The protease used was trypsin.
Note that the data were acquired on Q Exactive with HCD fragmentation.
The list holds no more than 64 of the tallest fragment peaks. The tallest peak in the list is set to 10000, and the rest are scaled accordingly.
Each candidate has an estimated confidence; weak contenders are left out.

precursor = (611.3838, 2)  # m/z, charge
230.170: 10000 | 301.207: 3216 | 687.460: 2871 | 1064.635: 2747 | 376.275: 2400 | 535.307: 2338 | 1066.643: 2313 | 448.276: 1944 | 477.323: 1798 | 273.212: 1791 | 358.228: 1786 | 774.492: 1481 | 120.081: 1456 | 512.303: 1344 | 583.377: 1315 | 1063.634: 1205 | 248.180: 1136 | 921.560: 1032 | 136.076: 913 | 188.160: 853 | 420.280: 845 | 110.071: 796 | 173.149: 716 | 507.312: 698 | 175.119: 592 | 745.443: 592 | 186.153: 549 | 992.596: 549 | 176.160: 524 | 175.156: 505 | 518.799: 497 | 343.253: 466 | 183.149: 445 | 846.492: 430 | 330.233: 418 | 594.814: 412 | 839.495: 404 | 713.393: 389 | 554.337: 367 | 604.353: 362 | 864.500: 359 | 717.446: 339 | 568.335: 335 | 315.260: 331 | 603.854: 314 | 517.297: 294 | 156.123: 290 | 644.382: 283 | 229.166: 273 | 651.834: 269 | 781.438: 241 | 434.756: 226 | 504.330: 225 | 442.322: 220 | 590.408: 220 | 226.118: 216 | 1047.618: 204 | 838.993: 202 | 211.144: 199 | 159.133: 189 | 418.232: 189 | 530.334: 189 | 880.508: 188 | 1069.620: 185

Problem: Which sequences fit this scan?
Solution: [TMT6plex]-AFSPLTK[TMT6plex] (prob. 99%)

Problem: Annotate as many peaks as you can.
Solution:
* 120.08 = F immonium
* 230.17 = tag ion
* 273.21 = a1
* 301.21 = b1
* 376.28 = y1
* 420.28 = a2
* 448.28 = b2
* 477.32 = y2
* 507.31 = a3
* 517.30 = b3-18
* 535.31 = b3
* 590.41 = y3
* 687.46 = y4
* 717.45 = a5
* 745.44 = b5
* 774.49 = y5
* 846.49 = b6
* 921.56 = y6

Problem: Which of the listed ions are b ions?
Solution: b1, b2, b3, b5 and b6.